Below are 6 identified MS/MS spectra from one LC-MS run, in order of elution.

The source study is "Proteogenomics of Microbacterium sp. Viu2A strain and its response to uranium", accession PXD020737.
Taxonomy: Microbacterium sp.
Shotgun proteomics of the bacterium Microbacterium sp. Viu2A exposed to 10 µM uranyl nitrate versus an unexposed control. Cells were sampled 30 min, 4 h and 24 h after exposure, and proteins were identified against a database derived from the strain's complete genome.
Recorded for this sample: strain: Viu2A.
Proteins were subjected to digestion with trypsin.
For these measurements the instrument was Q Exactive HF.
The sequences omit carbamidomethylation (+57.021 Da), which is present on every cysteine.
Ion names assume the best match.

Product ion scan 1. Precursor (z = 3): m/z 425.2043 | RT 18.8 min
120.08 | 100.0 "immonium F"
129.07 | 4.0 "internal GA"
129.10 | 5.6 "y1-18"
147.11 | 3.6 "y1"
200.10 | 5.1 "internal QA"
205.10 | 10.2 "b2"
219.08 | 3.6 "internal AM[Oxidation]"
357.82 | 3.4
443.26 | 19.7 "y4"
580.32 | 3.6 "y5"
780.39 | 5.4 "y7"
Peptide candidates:
* FGAAM[Oxidation]AEHPQAK	90%
Molecular formula: C55H84N16O17S
Monoisotopic mass: 1272.5921 Da
Share of listed intensity explained: 98%
Order taken from the database: F1-G2, A3-M5, A6-E7, P9-A11

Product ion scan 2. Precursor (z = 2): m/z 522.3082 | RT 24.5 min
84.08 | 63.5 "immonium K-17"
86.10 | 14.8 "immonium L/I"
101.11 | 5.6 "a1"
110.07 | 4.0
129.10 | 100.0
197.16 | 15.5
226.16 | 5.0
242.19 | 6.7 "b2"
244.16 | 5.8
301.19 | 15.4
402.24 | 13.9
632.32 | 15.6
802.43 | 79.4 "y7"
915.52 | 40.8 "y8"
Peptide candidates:
* KLPLGM[Oxidation]GRR	90%
Molecular formula: C44H82N16O11S
Monoisotopic mass: 1042.6070 Da
Share of listed intensity explained: 55%
Order taken from the database: P3-R9

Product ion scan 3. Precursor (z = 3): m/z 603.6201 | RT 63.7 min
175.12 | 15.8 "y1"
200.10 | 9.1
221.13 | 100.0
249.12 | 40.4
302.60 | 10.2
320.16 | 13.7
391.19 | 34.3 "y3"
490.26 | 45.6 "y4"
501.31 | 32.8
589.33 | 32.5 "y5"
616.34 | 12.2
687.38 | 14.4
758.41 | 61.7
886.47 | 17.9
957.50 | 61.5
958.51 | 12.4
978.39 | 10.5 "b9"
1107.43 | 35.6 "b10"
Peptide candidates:
* AGGFHYTEDELVVSER	90%
Molecular formula: C79H117N21O28
Monoisotopic mass: 1807.8377 Da
Share of listed intensity explained: 31%
Order taken from the database: A1-D9, S14-E15

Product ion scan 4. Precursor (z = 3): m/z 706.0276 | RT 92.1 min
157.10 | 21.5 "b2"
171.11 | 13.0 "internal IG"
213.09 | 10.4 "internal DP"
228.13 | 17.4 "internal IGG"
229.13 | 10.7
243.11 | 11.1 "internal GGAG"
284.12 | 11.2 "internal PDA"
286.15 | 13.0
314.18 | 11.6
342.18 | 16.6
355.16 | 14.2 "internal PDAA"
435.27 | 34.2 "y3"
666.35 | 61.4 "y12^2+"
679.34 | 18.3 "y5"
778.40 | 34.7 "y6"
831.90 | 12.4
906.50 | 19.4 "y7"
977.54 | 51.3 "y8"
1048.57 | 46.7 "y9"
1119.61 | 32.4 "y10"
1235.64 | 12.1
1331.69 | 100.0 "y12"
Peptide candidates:
* GVIGGAGASDPDAAAKVEDLFR	90%
Molecular formula: C91H146N26O32
Monoisotopic mass: 2115.0596 Da
Share of listed intensity explained: 87%
Order taken from the database: G1-V2, I3-D10, P11-D12, E18-D19, L20-R22

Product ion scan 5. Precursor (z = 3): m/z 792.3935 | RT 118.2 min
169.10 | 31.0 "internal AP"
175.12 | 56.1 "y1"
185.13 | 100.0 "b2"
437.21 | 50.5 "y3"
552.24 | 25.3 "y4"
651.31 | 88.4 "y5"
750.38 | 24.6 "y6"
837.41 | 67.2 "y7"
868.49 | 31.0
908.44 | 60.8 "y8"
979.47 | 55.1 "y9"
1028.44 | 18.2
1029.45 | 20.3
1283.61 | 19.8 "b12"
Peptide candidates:
* ALAPAFPHDAEYLAASVVDFDR	90%
Molecular formula: C109H159N27O33
Monoisotopic mass: 2374.1594 Da
Share of listed intensity explained: 89%
Order taken from the database: A1-L2, A3-Y12, F20-D21

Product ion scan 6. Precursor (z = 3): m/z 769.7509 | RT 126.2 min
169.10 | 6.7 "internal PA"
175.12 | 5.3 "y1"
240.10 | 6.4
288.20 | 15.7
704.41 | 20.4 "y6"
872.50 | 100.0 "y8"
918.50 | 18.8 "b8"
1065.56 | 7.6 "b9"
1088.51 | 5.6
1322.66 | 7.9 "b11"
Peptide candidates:
* KFDVSIDLFEQLPAPYGLVR	90%
Molecular formula: C109H167N25O30
Monoisotopic mass: 2306.2311 Da
Share of listed intensity explained: 86%
Order taken from the database: K1-L8, E10-Q11, P13-A14, P15-V19